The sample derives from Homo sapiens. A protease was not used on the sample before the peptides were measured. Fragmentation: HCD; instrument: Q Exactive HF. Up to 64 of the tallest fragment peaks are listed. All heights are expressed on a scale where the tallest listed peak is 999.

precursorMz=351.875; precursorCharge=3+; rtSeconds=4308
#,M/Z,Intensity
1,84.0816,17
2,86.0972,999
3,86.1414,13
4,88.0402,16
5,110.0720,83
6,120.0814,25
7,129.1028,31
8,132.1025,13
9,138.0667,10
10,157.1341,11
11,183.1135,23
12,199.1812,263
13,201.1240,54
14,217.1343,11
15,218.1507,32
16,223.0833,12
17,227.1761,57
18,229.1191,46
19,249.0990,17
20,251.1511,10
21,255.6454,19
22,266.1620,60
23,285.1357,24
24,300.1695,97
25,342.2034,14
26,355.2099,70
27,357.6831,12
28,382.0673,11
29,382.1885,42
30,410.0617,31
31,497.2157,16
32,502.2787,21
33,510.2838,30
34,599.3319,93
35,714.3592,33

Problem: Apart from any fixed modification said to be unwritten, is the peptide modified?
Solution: No reportable modification.

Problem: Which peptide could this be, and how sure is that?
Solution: ILIDPFHKA (confident)

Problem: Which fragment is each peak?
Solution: [(84.0816, "imm. K-NH3"), (86.0972, "imm. L/I"), (88.0402, "imm. D"), (110.0720, "imm. H"), (120.0814, "imm. F"), (199.1812, "a2"), (201.1240, "y2-NH3"), (218.1507, "y2"), (227.1761, "b2"), (229.1191, "int ID"), (266.1620, "int HK"), (285.1357, "int FH"), (300.1695, "y5 2+"), (342.2034, "int LID"), (355.2099, "y3"), (357.6831, "y6 2+"), (382.1885, "int PFH"), (497.2157, "int DPFH"), (502.2787, "y4"), (510.2838, "int PFHK"), (599.3319, "y5"), (714.3592, "y6")]